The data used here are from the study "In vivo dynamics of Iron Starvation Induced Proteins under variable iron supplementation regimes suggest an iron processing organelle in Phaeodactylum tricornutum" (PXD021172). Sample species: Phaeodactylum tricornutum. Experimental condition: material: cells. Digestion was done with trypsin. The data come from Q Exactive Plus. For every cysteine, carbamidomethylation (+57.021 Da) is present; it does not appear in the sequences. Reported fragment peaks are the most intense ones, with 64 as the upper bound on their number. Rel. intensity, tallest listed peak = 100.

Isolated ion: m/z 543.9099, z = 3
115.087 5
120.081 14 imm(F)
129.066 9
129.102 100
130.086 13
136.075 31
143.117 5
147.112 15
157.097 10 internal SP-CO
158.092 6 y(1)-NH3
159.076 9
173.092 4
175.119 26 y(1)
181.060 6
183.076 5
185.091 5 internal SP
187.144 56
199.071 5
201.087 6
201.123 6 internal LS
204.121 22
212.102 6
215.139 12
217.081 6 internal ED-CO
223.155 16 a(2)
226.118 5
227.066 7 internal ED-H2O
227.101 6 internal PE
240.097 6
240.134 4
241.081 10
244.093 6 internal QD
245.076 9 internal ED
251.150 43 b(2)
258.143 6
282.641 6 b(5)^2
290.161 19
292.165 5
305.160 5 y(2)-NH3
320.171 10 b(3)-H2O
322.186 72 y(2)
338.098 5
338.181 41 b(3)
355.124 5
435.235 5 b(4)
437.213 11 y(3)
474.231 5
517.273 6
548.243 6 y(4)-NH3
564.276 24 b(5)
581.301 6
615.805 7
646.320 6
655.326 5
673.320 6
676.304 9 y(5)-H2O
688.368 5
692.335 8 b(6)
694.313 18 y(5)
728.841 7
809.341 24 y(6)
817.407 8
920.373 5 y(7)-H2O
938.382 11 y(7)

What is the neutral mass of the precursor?
Using (m/z − 1.00728) × 3, the mass is 1628.708 Da.

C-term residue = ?
R, that is, arginine.

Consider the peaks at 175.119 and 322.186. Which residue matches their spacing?
Taking the difference yields 147.067, in agreement with phenylalanine (F), residue mass 147.068.

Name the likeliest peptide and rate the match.
1) HLSPEQEDEQDFR 99%

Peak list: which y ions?
y1, y2, y3, y5, y6 and y7.

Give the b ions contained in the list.
b2, b3, b4, b5 and b6.

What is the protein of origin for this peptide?
Uncharacterized protein (PHATRDRAFT_26635, B7FV45), residues 224 to 236.